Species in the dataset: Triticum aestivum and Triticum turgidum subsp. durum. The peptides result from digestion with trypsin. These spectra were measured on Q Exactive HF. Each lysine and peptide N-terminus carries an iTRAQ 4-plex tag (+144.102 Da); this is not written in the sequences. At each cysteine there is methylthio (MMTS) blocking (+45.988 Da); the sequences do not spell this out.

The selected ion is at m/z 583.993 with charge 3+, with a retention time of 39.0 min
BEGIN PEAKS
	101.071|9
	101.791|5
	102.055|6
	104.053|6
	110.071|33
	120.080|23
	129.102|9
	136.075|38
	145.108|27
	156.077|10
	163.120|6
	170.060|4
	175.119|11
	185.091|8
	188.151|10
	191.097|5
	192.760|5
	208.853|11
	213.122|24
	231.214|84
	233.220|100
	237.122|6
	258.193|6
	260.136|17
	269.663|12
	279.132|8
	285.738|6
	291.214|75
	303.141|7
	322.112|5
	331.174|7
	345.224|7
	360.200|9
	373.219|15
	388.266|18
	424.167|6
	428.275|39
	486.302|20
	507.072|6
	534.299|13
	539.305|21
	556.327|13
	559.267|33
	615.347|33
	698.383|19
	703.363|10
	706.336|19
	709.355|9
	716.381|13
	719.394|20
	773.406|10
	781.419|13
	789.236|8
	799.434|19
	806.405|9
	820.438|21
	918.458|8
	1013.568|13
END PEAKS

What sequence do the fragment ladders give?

Precursor m/z 583.993, charge 3+, neutral mass 1748.957 Da.

y ions in order from the C-terminus, measured from water plus a proton (19.018):
y1 291.214: +272.196 = K(+144.10)
y2 428.275: +137.061 = H
y3 556.327: +128.052 = Q
y4 719.394: +163.067 = Y
y5 820.438: +101.044 = T
MH+ - last y ion: 929.53 = a stretch that the mass alone does not identify

b series, read from the N-terminus, beginning at a proton (1.007):
b1 260.136: +259.129 = D with the terminal +144.10
b2 373.219: +113.083 = L/I
b3 486.302: +113.083 = L/I
b4 615.347: +129.045 = E
b5 716.381: +101.034 = T

b 716.381 plus y 820.438 differs from the neutral mass plus two protons by 214.15 = a stretch that the mass alone does not identify

Together the steps give DLLET(214.15 Da)TYQHK, with each open stretch written as its mass. L = Leu or Ile.

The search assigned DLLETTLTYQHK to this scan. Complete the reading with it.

214.15: TL, 214.132 by calculation
The whole peptide comes to 1748.955 Da, against 1748.957 measured.

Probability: 99%
Matched peaks:
ion	m/z
imm(Q)	101.071
imm(E)	102.055
imm(H)	110.071
imm(Y)	136.075
tag ion	145.108
b1	260.136
y1	291.214
a2	345.224
y4 2+	360.200
b2	373.219
y2	428.275
b3	486.302
y3-NH3	539.305
y3	556.327
b4	615.347
b5-H2O	698.383
b5	716.381
y4	719.394
b6-H2O	799.434
y5	820.438
b8-H2O	1013.568